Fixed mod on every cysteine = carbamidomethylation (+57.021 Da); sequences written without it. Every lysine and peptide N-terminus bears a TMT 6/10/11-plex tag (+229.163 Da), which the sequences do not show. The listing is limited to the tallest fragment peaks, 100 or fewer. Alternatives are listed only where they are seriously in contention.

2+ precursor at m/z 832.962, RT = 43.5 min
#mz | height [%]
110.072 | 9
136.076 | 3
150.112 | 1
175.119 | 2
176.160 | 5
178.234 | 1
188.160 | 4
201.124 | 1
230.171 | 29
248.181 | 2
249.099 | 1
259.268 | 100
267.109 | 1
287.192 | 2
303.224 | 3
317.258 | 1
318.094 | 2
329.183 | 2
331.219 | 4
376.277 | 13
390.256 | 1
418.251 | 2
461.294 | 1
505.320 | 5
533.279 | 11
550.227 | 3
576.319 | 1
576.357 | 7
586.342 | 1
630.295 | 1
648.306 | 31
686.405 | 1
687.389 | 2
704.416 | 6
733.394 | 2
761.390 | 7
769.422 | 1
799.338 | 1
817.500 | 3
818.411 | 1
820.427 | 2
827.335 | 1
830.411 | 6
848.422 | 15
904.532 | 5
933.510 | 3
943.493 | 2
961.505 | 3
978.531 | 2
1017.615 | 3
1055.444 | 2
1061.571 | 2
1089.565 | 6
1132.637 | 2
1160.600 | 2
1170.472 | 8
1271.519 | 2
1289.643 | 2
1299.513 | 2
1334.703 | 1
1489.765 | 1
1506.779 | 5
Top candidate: TSDDISIQAEK (confident)
Modified residues: only the fixed ones | Calculated monoisotopic mass: 1663.9034 Da | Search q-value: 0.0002 | Protein match: Dihydrolipoyl dehydrogenase (bfmBC, P54533) | Position in protein: 253-263 | Taxon: Bacillus subtilis | Neutral mass: 1663.909 Da | Order not shown by the fragments: none
Fragment ions:
376.28 → y1
505.32 → y2
576.36 → y3
704.42 → y4
817.50 → y5
904.53 → y6
1017.62 → y7
1132.64 → y8
1334.70 → y10
331.22 → b1
418.25 → b2
533.28 → b3
648.31 → b4
761.39 → b5
848.42 → b6
961.51 → b7
1089.57 → b8
1160.60 → b9
1289.64 → b10
686.41 → y4-H2O
687.39 → y4-NH3
630.30 → b4-H2O
830.41 → b6-H2O
943.49 → b7-H2O
303.22 → a1
390.26 → a2
733.39 → a5
820.43 → a6
933.51 → a7
1061.57 → a8
201.12 → int. IS
318.09 → int. SDD
329.18 → int. SIQ
230.17 → intact tag

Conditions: The sample under study is from Bacillus subtilis PY79. Conditions of this sample: strain: PY79; material: mature spores; extract: high pH reversed-phase peptide fraction; fraction: 1. Digestion was done with trypsin. The spectra were recorded on Orbitrap Fusion.